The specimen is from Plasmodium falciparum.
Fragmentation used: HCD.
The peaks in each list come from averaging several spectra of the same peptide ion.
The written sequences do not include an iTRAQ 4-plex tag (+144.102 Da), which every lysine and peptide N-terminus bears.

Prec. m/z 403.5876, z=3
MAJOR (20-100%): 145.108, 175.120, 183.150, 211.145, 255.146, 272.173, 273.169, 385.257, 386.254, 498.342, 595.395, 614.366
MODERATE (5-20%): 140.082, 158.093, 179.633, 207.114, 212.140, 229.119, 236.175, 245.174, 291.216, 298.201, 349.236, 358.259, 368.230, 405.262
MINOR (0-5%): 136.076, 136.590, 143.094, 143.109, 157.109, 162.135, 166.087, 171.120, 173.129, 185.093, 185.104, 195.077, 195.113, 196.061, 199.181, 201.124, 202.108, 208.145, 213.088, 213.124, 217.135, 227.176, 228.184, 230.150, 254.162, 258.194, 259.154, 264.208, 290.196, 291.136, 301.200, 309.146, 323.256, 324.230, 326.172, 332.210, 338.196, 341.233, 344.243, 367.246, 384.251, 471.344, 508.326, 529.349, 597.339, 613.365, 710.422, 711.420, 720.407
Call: QIIDPIIPR
Match probability: 99%
Mods: only the fixed ones; Formula: C53[13C]3H97N14[15N]O14; Theoretical neutral mass: 1207.7410 Da; Bonds covered: 8 of 8
Assignments:
y1 175.120
y2 272.173
y2(2+) 136.590
y3 385.257
y4 498.342
y5 595.395
y5(2+) 298.201
y6 710.422
b1 273.169
b2 386.254
b4 614.366
b5 711.420
y1-H2O 157.109
y1-NH3 158.093
y2-H2O 254.162
y2-NH3 255.146
y3-H2O 367.246
b4-NH3 597.339
a1 245.174
a2 358.259
a3 471.344
internal PI-CO 183.150
internal DP-CO 185.093
internal II-CO 199.181
internal ID-CO 201.124
internal PI 211.145
internal DP 213.088
internal II 227.176
internal ID 229.119
internal PII 324.230
internal IDP 326.172
tag ion 145.108